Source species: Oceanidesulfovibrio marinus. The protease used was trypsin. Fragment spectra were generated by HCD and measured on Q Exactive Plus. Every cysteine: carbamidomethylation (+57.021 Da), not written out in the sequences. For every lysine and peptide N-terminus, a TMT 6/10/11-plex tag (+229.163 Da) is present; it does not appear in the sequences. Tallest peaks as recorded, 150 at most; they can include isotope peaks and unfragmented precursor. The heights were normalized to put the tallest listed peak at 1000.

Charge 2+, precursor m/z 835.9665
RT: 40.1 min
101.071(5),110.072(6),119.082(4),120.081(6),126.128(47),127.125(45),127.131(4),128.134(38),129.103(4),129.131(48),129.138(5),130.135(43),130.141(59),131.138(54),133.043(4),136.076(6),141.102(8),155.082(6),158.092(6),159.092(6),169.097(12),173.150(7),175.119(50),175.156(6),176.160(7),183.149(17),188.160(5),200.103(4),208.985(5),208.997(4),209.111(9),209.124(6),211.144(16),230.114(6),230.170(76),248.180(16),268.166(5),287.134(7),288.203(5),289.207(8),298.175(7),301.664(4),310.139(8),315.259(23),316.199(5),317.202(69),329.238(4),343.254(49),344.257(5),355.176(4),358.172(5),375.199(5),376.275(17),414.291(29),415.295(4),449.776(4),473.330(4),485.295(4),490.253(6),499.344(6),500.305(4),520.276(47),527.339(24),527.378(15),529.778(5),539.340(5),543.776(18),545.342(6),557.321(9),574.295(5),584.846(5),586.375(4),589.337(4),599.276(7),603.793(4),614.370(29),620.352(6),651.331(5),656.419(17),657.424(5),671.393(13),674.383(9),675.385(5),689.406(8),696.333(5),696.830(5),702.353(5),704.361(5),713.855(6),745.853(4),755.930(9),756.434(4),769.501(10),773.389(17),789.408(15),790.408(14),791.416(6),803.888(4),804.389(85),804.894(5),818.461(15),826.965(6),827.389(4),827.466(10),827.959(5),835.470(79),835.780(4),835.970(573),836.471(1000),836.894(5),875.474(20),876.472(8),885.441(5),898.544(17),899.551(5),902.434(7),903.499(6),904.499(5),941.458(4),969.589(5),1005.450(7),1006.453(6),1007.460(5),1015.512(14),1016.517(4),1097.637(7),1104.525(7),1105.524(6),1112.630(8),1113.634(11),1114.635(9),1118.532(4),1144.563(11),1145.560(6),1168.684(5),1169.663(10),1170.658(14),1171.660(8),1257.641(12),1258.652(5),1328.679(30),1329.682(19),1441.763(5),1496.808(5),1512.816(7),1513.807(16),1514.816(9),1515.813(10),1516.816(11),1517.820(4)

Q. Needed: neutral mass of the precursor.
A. From (m/z − 1.00728) × 2 we get 1669.918 Da.

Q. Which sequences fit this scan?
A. IALELEAQAQAER
Posterior probability: 0.99

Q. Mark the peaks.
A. 101.071 is imm. Q, 126.128 is reporter, 127.125 is reporter, 127.131 is reporter, 128.134 is reporter, 129.131 is reporter, 129.138 is reporter, 130.135 is reporter, 130.141 is reporter, 131.138 is reporter, 158.092 is y1-NH3, 175.119 is y1, 230.170 is cleaved tag, 287.134 is y2-NH3, 315.259 is a1, 343.254 is b1, 344.257 is b1 M+1, 358.172 is y3-NH3, 375.199 is y3, 414.291 is b2, 415.295 is b2 M+1, 527.378 is b3, 574.295 is y5, 656.419 is b4, 657.424 is b4 M+1, 702.353 is y6, 769.501 is b5, 773.389 is y7, 826.965 is precursor-H2O^2, 827.466 is precursor-H2O^2 M+1, 835.970 is precursor^2, 836.471 is precursor^2 M+1, 898.544 is b6, 899.551 is b6 M+1, 902.434 is y8, 969.589 is b7, 1015.512 is y9, 1016.517 is y9 M+1, 1097.637 is b8, 1144.563 is y10, 1145.560 is y10 M+1, 1168.684 is b9, 1257.641 is y11, 1258.652 is y11 M+1, 1328.679 is y12, 1329.682 is y12 M+1, 1496.808 is b12
Looks chimeric with: VGNGM[Oxidation]EDGVTQGPLIDESAVIR (3+, m/z 834.76): 288.203 is y2, 500.305 is b3, 545.342 is y5, 557.321 is b4, 674.383 is y6, 704.361 is b5, 789.408 is y7, 1005.450 is b8, 1104.525 is b9, 1112.630 is y10